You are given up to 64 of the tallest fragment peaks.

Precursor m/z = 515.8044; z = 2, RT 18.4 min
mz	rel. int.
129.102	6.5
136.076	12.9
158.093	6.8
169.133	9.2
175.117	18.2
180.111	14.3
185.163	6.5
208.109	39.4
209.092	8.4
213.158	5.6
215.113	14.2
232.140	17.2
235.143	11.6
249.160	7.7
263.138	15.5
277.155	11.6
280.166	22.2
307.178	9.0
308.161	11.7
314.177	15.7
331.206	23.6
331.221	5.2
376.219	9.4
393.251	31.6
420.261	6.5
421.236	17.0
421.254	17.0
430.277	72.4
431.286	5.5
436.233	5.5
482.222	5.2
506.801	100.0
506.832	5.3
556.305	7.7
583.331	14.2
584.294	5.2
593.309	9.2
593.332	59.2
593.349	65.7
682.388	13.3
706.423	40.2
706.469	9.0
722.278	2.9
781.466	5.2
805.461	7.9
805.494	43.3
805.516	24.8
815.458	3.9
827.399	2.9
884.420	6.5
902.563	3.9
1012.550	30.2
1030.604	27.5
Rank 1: QPVLYVVGR
Probability: 99%
Lower-ranked matches: -
Molecular formula: C48H79N13O12
Calculated mass: 1029.5971 Da
Explained intensity: 68%
Backbone bonds with an ion: 8 of 8
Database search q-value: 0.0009
Observed mass: 1029.594 Da
Marked peaks: {"506.801": "prec-H2O^2", "430.277": "y(4)", "593.349": "y(5)", "805.494": "y(7)", "706.423": "y(6)", "208.109": "b(2)-H2O", "1030.604": "prec", "331.206": "y(3)", "175.117": "y(1)", "232.140": "y(2)", "421.236": "b(4)-NH3", "314.177": "y(3)-NH3", "263.138": "internal YV", "583.331": "b(5)-H2O", "215.113": "y(2)-NH3", "682.388": "b(6)-H2O", "136.076": "Y immonium", "308.161": "b(3)-NH3", "235.143": "internal YV-CO", "277.155": "internal LY", "307.178": "b(3)-H2O", "209.092": "b(2)-NH3", "249.160": "internal LY-CO", "158.093": "y(1)-NH3", "420.261": "b(4)-H2O", "185.163": "internal VL-CO", "213.158": "internal VL", "781.466": "b(7)-H2O", "902.563": "y(8)"}

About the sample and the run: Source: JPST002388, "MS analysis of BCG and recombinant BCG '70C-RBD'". Conditions of this sample: organism: Mycobacterium bovis BCG; medium: Sauton medium; extract: SDS-PAGE gel band, in-gel trypsin digest. Proteolytic enzyme: trypsin. Measurements were performed with TripleTOF 5600 as the instrument.